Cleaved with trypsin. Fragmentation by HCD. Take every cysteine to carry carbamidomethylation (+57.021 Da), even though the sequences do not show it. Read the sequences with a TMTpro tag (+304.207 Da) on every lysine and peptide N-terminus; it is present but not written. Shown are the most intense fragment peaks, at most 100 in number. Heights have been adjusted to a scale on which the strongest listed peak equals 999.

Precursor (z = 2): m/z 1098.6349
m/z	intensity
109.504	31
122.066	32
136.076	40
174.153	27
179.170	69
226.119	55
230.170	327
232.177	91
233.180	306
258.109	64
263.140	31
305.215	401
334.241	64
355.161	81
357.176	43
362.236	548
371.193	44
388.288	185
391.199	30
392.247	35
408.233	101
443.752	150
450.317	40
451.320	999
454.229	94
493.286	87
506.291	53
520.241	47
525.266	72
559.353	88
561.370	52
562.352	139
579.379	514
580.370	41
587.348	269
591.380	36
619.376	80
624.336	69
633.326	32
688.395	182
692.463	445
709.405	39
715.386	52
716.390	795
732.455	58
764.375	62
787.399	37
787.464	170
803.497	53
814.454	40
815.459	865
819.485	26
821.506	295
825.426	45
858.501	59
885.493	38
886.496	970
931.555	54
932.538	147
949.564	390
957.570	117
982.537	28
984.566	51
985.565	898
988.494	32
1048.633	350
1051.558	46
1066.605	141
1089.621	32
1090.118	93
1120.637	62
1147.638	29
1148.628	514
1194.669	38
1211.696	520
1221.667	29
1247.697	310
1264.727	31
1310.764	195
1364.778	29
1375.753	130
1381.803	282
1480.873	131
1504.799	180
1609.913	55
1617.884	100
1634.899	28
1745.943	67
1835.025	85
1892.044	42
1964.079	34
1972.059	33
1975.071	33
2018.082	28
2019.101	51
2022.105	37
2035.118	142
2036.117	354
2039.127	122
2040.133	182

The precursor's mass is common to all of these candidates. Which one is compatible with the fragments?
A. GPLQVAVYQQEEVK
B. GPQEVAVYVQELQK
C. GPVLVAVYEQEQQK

(B)
The b and y ion matches total 4 for A, 24 for B and 6 for C.

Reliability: 99%
Annotated peaks:
ion	m/z
y1	451.320
b6	886.496
b7	985.565
b5	815.459
b4	716.390
b1	362.236
y7	1211.696
y2	579.379
b8	1148.628
y3	692.463
intact tag	305.215
y5	949.564
y6	1048.633
b9	1247.697
y4	821.506
y9	1381.803
b3	587.348
y8	1310.764
a4	688.395
b11	1504.799
a5	787.464
y5-NH3	932.538
y2-NH3	562.352
y10	1480.873
b10	1375.753
a7	957.570
b12	1617.884
int. PQEV	454.229
parent-NH3^2+	1090.118
a3	559.353
y13	1835.025
int. PQE	355.161
int. PQEVA	525.266
int. PQEVAV	624.336
b13	1745.943
int. QE	258.109
a1	334.241
a8	1120.637
a6	858.501
y11	1609.913
int. PQ	226.119
y5-H2O	931.555
y4-H2O	803.497
y2-H2O	561.370
int. YVQE	520.241
int. QEL	371.193
int. QEV	357.176
immonium Y	136.076
y7-NH3	1194.669
parent-H2O^2+	1089.621
int. VY	263.140
int. YVQ	391.199
y9-NH3	1364.778